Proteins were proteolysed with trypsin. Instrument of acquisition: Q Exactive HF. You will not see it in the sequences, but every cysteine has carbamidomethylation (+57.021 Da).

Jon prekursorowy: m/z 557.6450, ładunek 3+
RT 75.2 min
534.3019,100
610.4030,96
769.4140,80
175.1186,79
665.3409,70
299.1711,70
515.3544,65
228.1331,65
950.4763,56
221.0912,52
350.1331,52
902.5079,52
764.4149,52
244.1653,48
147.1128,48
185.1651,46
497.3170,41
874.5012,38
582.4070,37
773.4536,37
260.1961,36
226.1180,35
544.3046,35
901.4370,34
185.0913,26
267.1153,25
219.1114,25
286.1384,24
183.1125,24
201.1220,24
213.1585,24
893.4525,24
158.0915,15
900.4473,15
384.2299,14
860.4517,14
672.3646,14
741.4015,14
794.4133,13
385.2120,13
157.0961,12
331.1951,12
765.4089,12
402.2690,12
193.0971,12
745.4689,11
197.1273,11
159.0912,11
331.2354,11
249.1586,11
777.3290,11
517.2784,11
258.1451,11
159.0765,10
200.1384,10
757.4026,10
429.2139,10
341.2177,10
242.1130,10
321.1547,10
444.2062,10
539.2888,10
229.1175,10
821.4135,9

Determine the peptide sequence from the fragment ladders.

The neutral mass calculated from the precursor m/z 557.6450 and charge 3+ is 1669.913 Da.

From a start of water plus a proton (19.018), the y ions read from the C-terminal end:
y1 147.1128: +128.0950 = K
y2 244.1653: +97.0525 = P
y3 331.1951: +87.0298 = S
y5 544.3046: +213.1095 = a mass that would fit G + R, or N + V
y6 672.3646: +128.0600 = Q
y7 769.4140: +97.0494 = P
From the end of the y ladder to the whole peptide (MH+): 901.51 = an unread stretch

Beginning at a proton (1.007), read the b ions from the N-terminus:
b? 384.2299: +383.2226 = an unread stretch
b? 497.3170: +113.0871 = L/I
b? 610.4030: +113.0860 = L/I
b? 773.4536: +163.0506 = Y
b? 902.5079: +129.0543 = E

Partial sequence: [383.2226]LLYEPQ[213.1095]SPK. I and L are not distinguished.

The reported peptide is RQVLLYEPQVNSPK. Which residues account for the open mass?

Gap 383.2226 -> RQV (383.228)
Gap 213.1095 -> VN (213.111)
Peptide mass: 1669.915 Da (calculated).

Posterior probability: 99%
Peaks accounted for: 147.1128 y1, 157.0961 y3-H2O^2, 244.1653 y2, 249.1586 b4^2, 331.1951 y3, 341.2177 int QVL, 384.2299 b3, 385.2120 y7^2, 497.3170 b4, 544.3046 y5, 582.4070 a5, 610.4030 b5, 672.3646 y6, 745.4689 a6, 769.4140 y7, 773.4536 b6, 902.5079 b7